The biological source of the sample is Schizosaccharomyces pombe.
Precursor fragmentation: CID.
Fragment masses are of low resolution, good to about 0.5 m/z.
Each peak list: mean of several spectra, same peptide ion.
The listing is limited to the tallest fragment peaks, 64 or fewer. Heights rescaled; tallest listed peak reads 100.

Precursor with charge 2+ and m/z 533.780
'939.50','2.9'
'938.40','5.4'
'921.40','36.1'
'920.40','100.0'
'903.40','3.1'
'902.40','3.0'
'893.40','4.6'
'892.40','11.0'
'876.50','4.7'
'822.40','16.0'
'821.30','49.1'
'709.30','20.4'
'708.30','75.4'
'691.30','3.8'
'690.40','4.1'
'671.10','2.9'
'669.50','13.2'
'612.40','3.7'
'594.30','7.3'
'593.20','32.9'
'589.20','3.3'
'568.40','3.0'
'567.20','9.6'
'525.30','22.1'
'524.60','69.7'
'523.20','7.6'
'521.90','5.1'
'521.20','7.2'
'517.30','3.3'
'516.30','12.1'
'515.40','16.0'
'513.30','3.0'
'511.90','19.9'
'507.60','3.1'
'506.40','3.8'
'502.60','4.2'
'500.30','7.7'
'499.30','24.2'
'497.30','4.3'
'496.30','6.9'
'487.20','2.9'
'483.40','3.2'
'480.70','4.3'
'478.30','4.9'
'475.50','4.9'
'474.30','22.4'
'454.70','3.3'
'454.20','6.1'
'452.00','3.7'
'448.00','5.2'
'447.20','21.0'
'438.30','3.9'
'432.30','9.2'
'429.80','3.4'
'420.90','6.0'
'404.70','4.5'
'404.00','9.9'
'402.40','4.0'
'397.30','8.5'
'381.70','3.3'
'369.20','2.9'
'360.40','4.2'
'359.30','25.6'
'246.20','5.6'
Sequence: TGYRDDLVK [99%]
Molecular formula: C46H75N13O16
Theoretical neutral mass: 1065.5455 Da
Organism: Schizosaccharomyces pombe
Order taken from the database: T1-G2, Y3-R4
Fragment annotation: y2 246.20; y3 359.30; y4 474.30; y7²⁺ 454.70; b4 478.30; b5 593.20; b6 708.30; b7 821.30; b8 920.40; b8-H2O 902.40; b8-NH3 903.40; a8 892.40; p-H2O²⁺ 524.60; y3 M+1 360.40; b5 M+1 594.30; b6 M+1 709.30; b7 M+1 822.40; b8 M+1 921.40